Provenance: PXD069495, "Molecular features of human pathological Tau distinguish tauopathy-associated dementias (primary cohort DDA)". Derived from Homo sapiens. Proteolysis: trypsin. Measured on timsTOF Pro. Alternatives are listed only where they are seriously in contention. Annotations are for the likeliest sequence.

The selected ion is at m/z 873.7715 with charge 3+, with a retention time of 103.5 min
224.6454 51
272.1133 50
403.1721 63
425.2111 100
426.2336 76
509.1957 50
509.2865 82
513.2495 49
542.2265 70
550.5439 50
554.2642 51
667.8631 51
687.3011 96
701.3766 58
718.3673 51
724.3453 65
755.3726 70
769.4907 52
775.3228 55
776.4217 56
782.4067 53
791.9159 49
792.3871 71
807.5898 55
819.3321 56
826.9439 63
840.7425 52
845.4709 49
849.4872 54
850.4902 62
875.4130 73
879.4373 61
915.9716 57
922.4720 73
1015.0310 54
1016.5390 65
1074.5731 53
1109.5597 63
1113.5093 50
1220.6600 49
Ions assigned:
y7	845.4709
y10 +FEV	1220.6600
y13++ +FAL	776.4217
y17++	1015.0310
b4	403.1721
Top hit: VGMDSTTVNYFALFEVISHSFVR [60%]